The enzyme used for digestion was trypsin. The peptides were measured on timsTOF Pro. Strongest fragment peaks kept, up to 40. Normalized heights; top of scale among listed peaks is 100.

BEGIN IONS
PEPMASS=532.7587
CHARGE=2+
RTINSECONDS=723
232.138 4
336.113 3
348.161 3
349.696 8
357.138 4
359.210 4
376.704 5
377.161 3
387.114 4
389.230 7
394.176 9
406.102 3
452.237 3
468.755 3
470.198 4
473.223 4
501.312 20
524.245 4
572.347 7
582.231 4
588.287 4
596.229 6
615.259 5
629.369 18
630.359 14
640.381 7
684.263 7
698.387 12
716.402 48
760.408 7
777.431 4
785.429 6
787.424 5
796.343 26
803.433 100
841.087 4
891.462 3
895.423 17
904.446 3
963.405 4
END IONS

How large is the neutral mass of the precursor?
In daltons, 1063.503, from (m/z − 1.00728) × 2.

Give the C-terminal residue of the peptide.
It is arginine (R).

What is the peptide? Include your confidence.
* TC[Carbamidomethyl]SSGAGLVGR, secure, 99%

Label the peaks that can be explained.
- 803.43: y9
- 716.40: y8
- 501.31: y5
- 629.37: y7
- 698.39: y8-H2O
- 349.70: y8-H2O 2+
- 572.35: y6
- 785.43: y9-H2O
- 232.14: y2
- 524.25: p-NH3 2+

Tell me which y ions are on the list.
y2, y5, y6, y7, y8 and y9.

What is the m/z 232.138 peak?
m/z 232.138 is identified as y2, representing the last 2 residues (GR), charge 1+.

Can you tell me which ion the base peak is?
For m/z 803.433, the assignment is y9: the last 9 residues (SSGAGLVGR), charge 1+.

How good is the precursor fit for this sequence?
The m/z calculates to 532.7613, so the error is -4.9 ppm.